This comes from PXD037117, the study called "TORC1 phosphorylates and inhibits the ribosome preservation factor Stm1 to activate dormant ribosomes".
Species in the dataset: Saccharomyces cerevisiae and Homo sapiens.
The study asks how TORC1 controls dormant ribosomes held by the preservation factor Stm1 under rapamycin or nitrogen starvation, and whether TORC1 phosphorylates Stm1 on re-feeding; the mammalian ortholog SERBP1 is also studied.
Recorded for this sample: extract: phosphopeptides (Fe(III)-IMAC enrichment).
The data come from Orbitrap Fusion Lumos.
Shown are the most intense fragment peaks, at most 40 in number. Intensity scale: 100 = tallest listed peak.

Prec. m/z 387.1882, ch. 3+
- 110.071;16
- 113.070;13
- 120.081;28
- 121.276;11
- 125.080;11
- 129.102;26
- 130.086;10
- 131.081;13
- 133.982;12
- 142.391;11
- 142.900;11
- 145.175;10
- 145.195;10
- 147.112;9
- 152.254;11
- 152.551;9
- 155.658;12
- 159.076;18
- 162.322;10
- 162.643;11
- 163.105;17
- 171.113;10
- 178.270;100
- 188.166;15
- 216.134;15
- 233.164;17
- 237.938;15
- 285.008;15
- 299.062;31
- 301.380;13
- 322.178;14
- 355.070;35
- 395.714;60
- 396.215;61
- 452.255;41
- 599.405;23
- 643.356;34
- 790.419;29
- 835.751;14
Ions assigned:
y1 +K: 147.112
b2 +GT: 159.076
y1-H2O: 129.102
y1-NH3: 130.086
y2-H3PO4: 216.134
y6-H3PO4: 643.356
y6-H3PO4++: 322.178
y7-H3PO4: 790.419
y7-H3PO4++: 395.714
y8-H3PO4++: 452.255
a2: 131.081
Imm-F: 120.081
y7-H3PO4++ isotope: 396.215
Possible sequences:
#1 GTLFVRGDS(ph)K (99%)
Monoisotopic mass: 1158.5434 Da; Precursor mass error: -0.6 ppm; Matched intensity: 43%; Bond coverage: 2 of 9; Observed mass: 1158.543 Da